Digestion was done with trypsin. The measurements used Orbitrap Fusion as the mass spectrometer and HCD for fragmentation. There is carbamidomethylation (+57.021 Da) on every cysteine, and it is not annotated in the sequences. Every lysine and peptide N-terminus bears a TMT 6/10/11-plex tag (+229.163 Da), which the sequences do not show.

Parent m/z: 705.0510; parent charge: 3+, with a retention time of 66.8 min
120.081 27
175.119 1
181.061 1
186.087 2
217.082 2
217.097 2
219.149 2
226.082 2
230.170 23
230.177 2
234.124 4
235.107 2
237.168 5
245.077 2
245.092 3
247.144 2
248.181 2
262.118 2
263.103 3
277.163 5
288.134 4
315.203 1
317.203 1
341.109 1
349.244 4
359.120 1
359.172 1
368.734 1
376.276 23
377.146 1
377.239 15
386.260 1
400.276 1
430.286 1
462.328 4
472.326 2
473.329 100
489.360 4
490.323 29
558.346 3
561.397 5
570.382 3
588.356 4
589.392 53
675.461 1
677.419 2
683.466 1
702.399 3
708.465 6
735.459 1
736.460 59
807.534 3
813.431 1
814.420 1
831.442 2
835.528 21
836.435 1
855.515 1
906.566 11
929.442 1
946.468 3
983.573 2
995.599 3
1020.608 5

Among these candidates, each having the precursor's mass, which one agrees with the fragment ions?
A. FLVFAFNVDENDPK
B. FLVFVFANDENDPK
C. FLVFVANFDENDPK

(C)
b and y ions with a match: 11 for A, 12 for B and 14 for C.

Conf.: 99%
Peaks accounted for: imm. F = 120.081; internal AN = 186.087; internal DE-CO = 217.082; internal VF-CO = 219.149; tag ion = 230.170; internal NF-CO = 234.124; internal FD-CO = 235.107; y_2(2+) = 237.168; internal DE = 245.077; internal VF = 247.144; internal NF = 262.118; internal FD = 263.103; internal DEN-H2O = 341.109; a_1 = 349.244; internal DEN = 359.120; y_1 = 376.276; internal NFD = 377.146; b_1 = 377.239; a_2 = 462.328; y_2 = 473.329; b_2 = 490.323; a_3 = 561.397; y_3 = 588.356; b_3 = 589.392; y_4 = 702.399; a_4 = 708.465; b_4 = 736.460; a_5 = 807.534; y_5-H2O = 813.431; y_5-NH3 = 814.420; y_5 = 831.442; b_5 = 835.528; b_6 = 906.566; y_6-NH3 = 929.442; y_6 = 946.468; b_7 = 1020.608